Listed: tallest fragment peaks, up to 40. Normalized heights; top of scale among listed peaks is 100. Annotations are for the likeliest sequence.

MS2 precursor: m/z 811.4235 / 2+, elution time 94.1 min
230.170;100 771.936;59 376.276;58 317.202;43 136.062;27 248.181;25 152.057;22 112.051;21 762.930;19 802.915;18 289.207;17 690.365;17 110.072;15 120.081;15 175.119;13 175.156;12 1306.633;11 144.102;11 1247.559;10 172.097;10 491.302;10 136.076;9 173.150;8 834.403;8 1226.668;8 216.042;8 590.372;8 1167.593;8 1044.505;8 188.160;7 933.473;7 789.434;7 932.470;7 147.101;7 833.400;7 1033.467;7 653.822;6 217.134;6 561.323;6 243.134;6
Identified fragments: imm F (120.081); imm Y (136.076); imm Y(ph) (216.042); intact tag (230.170); a1 (289.207); b1 (317.202); y1 (376.276); y2 (491.302); b3 (561.323); y3 (590.372); b4 (690.365); b5 (789.434); y4 (833.400); y5 (932.470); y5 M+1 (933.473)
Plausible peptides:
* (+229.16)-SPFEVY(+79.97)VDK(+229.16) (secure, 99%)
Molecular formula: C67[13C]8H115N12[15N]2O23P | Mass error: +7.3 ppm | Share of listed intensity explained: 48% | Bonds covered: 7 of 8 | Protein: Filamin-A (FLNA, P21333) | Location: 368-376 | Organism: Homo sapiens | Neutral mass: 1620.832 Da | Stretches of unproven order: P2-F3

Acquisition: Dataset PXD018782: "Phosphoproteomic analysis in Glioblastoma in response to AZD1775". The biological material was derived from Homo sapiens. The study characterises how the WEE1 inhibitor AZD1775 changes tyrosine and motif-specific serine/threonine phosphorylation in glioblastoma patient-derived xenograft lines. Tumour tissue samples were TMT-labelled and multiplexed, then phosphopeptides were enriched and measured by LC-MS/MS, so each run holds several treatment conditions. Conditions of this sample: strain: patient-derived xenograft line GBM22; material: glioblastoma xenograft tumour tissue; health: glioblastoma; method: TMT6plex labelling. Proteins were digested with trypsin. Dissociation method: HCD.